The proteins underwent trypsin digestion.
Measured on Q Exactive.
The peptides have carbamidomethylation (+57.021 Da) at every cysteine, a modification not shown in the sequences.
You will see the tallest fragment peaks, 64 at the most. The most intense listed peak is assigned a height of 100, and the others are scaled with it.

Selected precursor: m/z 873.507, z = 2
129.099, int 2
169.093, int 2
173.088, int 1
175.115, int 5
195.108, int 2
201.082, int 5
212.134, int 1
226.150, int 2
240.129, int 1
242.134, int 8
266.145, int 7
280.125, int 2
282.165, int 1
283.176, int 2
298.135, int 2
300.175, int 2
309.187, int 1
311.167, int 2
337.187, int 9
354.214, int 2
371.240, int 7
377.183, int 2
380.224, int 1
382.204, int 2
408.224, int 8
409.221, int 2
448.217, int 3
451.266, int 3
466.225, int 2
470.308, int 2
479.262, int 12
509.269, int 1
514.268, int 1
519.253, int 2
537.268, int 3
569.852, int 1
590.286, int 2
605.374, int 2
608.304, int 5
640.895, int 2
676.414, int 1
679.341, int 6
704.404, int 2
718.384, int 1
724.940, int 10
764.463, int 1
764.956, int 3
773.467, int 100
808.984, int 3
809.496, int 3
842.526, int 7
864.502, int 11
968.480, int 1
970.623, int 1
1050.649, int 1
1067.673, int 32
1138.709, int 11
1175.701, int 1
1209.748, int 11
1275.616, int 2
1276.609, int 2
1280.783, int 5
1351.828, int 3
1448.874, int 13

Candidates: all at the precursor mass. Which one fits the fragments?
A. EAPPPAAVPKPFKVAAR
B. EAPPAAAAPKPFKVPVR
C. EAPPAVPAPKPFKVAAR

Choose B, EAPPAAAAPKPFKVPVR.

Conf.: confident, 99%
Fragment matches: y3 at 371.240, y4 at 470.308, y7 at 842.526, y8 at 970.623, y9 at 1067.673, y10 at 1138.709, y11 at 1209.748, y11^2 at 605.374, y12 at 1280.783, y12^2 at 640.895, y13 at 1351.828, y13^2 at 676.414, y14 at 1448.874, y14^2 at 724.940, y15^2 at 773.467, y16^2 at 808.984, b5 at 466.225, b6 at 537.268, b7 at 608.304, b8 at 679.341, y3-17 at 354.214, y9-17 at 1050.649, y15-17^2 at 764.956, b4-18 at 377.183, b5-18 at 448.217, b6-18 at 519.253, a6 at 509.269, p-18^2 at 864.502, int(APPA) at 337.187, int(PPAAA) at 408.224, int(PPAAAA) at 479.262